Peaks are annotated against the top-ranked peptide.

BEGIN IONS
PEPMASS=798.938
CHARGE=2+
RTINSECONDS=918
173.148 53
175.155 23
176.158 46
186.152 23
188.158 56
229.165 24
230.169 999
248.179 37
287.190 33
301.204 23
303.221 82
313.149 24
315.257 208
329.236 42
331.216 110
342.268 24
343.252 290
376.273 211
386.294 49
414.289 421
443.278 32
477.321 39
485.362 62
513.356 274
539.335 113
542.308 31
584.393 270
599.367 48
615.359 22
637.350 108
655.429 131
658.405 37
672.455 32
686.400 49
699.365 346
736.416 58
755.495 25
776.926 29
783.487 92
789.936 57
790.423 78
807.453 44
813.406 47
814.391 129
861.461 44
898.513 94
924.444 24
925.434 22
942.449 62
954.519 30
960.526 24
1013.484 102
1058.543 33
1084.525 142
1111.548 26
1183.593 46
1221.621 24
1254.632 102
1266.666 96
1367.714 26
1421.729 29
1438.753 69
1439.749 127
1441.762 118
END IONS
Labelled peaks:
y1 +K(+229.16) 376.27
y2 +T 477.32
y3 +C(+57.02) 637.35
y4 +V 736.42
y5 +A 807.45
y6 +F 954.52
y9 +PNT 1266.67
b1 +(+229.16)-T 331.22
b3 +PN 542.31
b5 +TF 790.42
b6 +A 861.46
b7 +V 960.53
a1 303.22
parent-H2O++ 789.94
intact tag 230.17
Best candidate: (+229.16)-TPNTFAVC(+57.02)TK(+229.16)
Probability correct: 99%
Other possibilities: -
Calculated monoisotopic mass: 1595.8747 Da | Share of listed intensity explained: 33% | Cleavages seen: 8 of 9 | Order not shown by the fragments: P2-N3

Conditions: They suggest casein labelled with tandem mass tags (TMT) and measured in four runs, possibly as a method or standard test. The proteins were cleaved with trypsin. Precursors were fragmented using HCD.